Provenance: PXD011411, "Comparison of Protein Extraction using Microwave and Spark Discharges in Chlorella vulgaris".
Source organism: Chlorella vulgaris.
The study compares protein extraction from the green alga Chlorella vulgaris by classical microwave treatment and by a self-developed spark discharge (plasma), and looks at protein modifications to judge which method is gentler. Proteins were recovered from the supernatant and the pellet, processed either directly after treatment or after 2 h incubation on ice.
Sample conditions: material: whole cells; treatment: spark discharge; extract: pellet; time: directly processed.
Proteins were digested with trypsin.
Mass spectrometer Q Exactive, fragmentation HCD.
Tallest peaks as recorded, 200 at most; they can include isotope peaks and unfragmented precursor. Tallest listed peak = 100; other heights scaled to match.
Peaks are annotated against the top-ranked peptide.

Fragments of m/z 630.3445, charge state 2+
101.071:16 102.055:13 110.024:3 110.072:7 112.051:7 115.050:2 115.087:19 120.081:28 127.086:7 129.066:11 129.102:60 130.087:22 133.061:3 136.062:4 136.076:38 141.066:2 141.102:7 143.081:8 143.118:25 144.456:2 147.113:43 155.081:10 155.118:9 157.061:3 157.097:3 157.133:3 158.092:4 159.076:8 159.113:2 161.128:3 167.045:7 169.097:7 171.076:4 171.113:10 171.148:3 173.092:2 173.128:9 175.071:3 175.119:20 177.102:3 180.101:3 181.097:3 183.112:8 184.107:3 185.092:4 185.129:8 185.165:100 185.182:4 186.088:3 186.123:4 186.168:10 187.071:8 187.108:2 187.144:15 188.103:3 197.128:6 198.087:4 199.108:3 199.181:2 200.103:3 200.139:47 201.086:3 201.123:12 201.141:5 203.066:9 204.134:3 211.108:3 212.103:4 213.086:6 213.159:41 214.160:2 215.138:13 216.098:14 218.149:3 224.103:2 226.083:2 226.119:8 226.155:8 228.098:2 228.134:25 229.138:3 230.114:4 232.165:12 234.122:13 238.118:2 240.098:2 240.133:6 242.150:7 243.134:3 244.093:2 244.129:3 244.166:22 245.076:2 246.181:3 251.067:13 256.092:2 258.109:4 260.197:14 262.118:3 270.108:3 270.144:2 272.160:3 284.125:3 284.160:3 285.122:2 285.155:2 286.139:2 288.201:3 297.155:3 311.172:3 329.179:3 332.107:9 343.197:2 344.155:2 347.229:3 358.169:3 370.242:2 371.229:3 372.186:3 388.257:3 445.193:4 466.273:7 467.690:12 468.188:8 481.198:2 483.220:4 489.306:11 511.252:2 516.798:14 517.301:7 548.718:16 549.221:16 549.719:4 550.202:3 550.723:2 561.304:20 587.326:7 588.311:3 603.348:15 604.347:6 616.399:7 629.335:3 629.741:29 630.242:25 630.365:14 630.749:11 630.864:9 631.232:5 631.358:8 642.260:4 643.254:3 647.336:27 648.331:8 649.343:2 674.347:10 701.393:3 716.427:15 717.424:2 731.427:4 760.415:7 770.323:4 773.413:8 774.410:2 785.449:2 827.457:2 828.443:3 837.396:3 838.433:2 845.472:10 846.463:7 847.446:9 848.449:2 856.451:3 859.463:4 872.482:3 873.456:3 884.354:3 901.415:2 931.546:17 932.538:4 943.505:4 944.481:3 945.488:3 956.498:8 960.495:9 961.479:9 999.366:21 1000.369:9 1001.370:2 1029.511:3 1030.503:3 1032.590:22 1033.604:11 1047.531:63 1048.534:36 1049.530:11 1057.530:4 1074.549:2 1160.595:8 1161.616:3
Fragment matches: 147.11 = y1 +K, 260.20 = y2 +L, 388.26 = y3 +Q, 489.31 = y4 +T, 603.35 = y5 +N, 716.43 = y6 +L, 845.47 = y7 +E, 960.50 = y8 +D, 1047.53 = y9 +S, 213.16 = b2 +VL, 129.10 = y1-H2O, 130.09 = y1-NH3, 370.24 = y3-H2O, 371.23 = y3-NH3, 827.46 = y7-H2O, 828.44 = y7-NH3, 1029.51 = y9-H2O, 185.17 = a2, 311.17 = internal-LNT-H2O, 329.18 = internal-LNT, 332.11 = internal-SDE, 343.20 = internal-TQL, 344.16 = internal-NTQ, 445.19 = internal-LSDE, 101.07 = imm Q, 102.06 = imm E, 604.35 = y5 M+1, 717.42 = y6 M+1, 1048.53 = y9 M+1, 1049.53 = y9 M+2
Putative IDs:
#1 VLSDELNTQLK (almost certain)
Modifications: none | Calculated monoisotopic mass: 1258.6769 Da | Cleavages seen: 9 of 10 | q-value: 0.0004 | Source protein: ATP synthase subunit alpha (atp1, A0A650ANL6) | Position in protein: 485-495 | Organism: Chlorella vulgaris | Precursor neutral mass: 1258.674 Da | Residues the ladder does not order: V1-L2